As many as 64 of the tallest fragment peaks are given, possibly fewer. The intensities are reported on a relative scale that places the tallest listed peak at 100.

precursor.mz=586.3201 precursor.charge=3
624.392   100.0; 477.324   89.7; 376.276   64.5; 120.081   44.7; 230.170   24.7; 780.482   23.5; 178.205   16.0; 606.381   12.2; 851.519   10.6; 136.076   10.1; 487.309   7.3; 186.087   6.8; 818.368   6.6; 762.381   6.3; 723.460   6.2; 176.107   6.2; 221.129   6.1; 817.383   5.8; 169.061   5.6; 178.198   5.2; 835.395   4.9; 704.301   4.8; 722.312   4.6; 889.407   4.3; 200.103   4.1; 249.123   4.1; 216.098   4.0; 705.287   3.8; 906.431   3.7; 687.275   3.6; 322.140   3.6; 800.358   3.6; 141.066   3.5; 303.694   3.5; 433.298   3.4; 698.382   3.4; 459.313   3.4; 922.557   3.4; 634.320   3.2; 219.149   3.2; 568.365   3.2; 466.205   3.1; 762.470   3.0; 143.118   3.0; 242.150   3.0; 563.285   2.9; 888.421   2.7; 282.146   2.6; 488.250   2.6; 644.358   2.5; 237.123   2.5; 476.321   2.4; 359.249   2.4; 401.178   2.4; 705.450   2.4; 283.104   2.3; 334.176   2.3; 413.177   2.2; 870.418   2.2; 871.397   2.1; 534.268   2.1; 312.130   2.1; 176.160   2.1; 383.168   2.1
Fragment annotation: y1 = 376.28, y2 = 477.32, y3 = 624.39, y4 = 723.46, y5 = 780.48, y6 = 851.52, y7 = 922.56, b2 = 186.09, b4 = 401.18, b7 = 722.31, b8 = 835.40, b9 = 906.43, y1-NH3 = 359.25, y2-H2O = 459.31, y3-H2O = 606.38, y3-H2O^2 = 303.69, y4-H2O = 705.45, y5-H2O = 762.47, b2-NH3 = 169.06, b3-NH3 = 283.10, b4-H2O = 383.17, b7-H2O = 704.30, b7-NH3 = 705.29, b8-H2O = 817.38, b8-NH3 = 818.37, b9-H2O = 888.42, b9-NH3 = 889.41, internal AAG = 200.10, internal NT = 216.10, internal FT-CO = 221.13, internal GLA = 242.15, internal FT = 249.12, internal TYG = 322.14, internal YGL = 334.18, imm F = 120.08, imm Y = 136.08, tag ion = 230.17
Suggested sequence: ANNTTYGLAAGVFTK(+229.16) [99%]
Chemical formula: C76[13C]4H126N19[15N]O24
Calculated monoisotopic mass: 1755.9358 Da
Share of listed intensity explained: 83%
Bond coverage: 10 of 14
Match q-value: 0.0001
Order not fixed by the main ion series: A1-N2, N3-T4, T5-G7

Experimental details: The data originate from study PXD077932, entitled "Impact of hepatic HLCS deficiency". Species sampled: Mus musculus. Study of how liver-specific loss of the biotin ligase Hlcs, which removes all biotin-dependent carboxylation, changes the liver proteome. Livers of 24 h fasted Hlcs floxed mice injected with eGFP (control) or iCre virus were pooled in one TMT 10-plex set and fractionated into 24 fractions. Sample details: run type: fraction series; material: liver; genotype: Hlcs floxed; time: 24 h fasted; tmt mix: eGFP-injected control and iCre-injected Hlcs liver knockout; fraction: 5. Digestion of the proteins employed trypsin. Recorded with HCD fragmentation (instrument: Orbitrap Fusion Lumos).